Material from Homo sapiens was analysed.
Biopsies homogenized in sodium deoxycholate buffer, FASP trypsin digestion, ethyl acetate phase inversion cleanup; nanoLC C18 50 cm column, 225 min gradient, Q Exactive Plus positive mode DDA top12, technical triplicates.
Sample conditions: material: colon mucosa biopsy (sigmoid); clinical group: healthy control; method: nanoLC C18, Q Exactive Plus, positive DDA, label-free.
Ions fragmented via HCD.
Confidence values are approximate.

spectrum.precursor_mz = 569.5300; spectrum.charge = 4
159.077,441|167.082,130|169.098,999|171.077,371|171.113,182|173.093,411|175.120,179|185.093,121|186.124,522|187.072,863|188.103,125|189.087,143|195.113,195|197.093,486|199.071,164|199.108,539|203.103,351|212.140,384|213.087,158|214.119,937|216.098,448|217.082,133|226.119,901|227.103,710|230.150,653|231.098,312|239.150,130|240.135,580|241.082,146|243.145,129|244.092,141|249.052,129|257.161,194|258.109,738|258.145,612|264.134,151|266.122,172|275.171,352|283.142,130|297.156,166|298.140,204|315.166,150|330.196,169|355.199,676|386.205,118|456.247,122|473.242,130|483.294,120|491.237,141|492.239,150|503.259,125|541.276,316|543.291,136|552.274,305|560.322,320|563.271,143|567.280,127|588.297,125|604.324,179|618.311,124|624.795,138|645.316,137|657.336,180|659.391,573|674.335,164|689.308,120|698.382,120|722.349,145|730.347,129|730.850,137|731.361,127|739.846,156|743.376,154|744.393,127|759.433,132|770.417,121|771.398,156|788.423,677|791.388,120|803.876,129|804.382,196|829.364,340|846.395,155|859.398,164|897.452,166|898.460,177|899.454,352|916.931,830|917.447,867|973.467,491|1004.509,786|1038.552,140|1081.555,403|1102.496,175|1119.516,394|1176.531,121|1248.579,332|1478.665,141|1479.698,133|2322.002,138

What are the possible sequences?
{"VNTKPEKTEEDSEEVREQK": "probable"}

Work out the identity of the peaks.
186.12	a2
197.09	b2-NH3
214.12	b2
257.16	y2-H2O
258.15	y2-NH3
275.17	y2
297.16	b3-H2O
298.14	b3-NH3
315.17	b3
330.20	y5++
355.20	int KPE
386.21	b10+++
456.25	int TKPE
483.29	int KPEK
543.29	y4-NH3
560.32	y4
624.80	y10++
659.39	y5
689.31	y11++
739.85	y12++
770.42	y6-H2O
771.40	y6-NH3
788.42	y6
803.88	y13++
804.38	y13++ iso1
859.40	y14-H2O++
899.45	y7-H2O
916.93	y15++
1004.51	y8
1102.50	y9-NH3
1119.52	y9
1248.58	y10
1478.67	y12

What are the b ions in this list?
b2, b3 and b10.

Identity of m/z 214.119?
The peak at m/z 214.119 belongs to b2, i.e. the first 2 residues (VN), charge 1+.